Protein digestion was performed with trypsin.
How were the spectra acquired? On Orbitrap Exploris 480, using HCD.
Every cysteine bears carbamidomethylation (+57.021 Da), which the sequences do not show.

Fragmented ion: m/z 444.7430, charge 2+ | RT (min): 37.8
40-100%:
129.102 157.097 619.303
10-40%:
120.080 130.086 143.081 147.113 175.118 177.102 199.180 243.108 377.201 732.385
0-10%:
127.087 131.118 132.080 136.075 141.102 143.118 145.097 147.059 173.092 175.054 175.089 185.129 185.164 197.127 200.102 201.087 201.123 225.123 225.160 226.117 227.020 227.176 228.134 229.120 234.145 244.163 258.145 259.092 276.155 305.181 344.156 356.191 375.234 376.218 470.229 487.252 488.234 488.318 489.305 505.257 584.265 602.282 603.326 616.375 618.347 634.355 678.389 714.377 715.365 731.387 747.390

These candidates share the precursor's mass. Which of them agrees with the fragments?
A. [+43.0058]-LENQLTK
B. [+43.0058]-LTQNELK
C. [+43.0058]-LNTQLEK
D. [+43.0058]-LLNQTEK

Candidate D. Compare the matched b and y ions: 4 for A, 4 for B, 5 for C and 7 for D.

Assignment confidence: 0.90
Explained peaks: 129.10 -> a1 | 157.10 -> b1 | 619.30 -> y5 | 732.39 -> y6 | 147.11 -> y1 | 377.20 -> y3 | 130.09 -> y1-NH3 | 243.11 -> int(NQ) | 602.28 -> y5-NH3 | 505.26 -> y4 | 258.15 -> y2-H2O | 276.16 -> y2 | 488.23 -> y4-NH3 | 715.37 -> y6-NH3 | 228.13 -> int(LN) | 714.38 -> y6-H2O | 356.19 -> int(LNQ) | 487.25 -> y4-H2O | 344.16 -> int(NQT)